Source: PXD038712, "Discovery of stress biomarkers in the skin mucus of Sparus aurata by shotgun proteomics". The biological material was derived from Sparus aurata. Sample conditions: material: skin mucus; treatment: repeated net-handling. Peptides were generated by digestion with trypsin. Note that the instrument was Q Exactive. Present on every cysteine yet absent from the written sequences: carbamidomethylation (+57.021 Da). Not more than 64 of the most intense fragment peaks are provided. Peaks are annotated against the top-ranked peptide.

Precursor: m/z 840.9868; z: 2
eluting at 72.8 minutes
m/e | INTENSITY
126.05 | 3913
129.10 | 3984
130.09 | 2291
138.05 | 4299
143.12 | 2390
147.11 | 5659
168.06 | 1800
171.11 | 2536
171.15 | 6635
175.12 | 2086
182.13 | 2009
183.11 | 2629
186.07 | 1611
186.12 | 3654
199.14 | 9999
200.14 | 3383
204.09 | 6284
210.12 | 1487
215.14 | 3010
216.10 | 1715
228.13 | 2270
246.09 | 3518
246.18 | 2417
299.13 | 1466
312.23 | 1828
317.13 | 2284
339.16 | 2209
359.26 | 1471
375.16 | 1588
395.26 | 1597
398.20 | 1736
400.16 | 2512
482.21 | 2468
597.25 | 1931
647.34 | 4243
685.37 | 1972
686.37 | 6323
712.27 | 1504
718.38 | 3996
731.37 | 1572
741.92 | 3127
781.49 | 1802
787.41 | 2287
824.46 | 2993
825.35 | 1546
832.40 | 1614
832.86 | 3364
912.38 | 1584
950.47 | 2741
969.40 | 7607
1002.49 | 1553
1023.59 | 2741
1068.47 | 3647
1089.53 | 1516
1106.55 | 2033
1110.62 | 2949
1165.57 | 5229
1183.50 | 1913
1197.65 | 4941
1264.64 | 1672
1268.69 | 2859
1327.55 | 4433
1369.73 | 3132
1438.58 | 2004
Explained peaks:
147.11 y1 +K
246.18 y2 +V
359.26 y3 +L
781.49 y7
1023.59 y10 +GGQ
1110.62 y11 +S
1197.65 y12 +S
1268.69 y13 +A
1369.73 y14 +T
685.37 y14^2
741.92 y15^2 +L
199.14 b2 +VV
312.23 b3 +L
129.10 y1-H2O
130.09 y1-NH3
395.26 b4-H2O
171.15 a2
Matches: {"VVLTASSGGQHTALLVK": "99%"}
Modifications: none
Monoisotopic mass: 1679.9570 Da
Mass error: +1.2 ppm
Bonds covered: 10 of 16
Protein match: Regulator of chromosome condensation 1 (RCC1, A0A671W5U6)
Location: 403-419
Residues the ladder does not order: G8-Q10, H11-L14
Looks chimeric with: QVQGSDVGSIDDFCR, charge 2, m/z 841.88; its peaks: y1 175.12, b2 228.13, y3 482.21, y5 712.27, y6 825.35, y7 912.38, y8 969.40, y9 1068.47, y10 1183.50, y12 1327.55